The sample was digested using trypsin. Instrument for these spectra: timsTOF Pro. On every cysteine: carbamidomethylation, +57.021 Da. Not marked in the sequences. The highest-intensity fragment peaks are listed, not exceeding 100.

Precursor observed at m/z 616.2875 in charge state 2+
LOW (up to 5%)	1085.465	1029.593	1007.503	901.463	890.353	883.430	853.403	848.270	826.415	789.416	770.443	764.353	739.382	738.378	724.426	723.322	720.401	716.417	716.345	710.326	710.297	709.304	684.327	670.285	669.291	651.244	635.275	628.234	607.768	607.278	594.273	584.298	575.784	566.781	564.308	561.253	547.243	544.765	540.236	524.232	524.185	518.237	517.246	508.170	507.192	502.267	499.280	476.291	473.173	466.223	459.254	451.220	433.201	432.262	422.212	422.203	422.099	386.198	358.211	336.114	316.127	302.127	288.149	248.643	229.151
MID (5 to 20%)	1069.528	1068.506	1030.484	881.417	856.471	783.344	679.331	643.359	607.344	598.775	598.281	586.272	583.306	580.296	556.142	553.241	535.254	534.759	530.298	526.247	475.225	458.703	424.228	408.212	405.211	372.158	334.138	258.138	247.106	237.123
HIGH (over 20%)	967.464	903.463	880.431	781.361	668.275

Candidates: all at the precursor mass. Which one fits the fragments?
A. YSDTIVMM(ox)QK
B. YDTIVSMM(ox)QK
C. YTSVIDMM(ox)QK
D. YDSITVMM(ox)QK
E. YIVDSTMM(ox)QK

Candidate C.

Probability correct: 0.85
Competing matches: YTSVIDM(ox)MQK [0.10]
Matched peaks, assuming the first:
y3 422.203
y4 553.241
y5 668.275
y6 781.361
y7 880.431
y8 967.464
y9 1068.506
y9^2 534.759
b4 451.220
b5 564.308
b6 679.331
b9 1085.465
y3-CH4SO 358.211
y5-NH3 651.244
y8-CH4SO 903.463
y8-H2O^2 475.225
y9-NH3^2 526.247
b2-H2O 247.106
b3-H2O 334.138
a2 237.123
precursor-H2O^2 607.278
precursor-NH3^2 607.768
int IDMM(ox) 507.192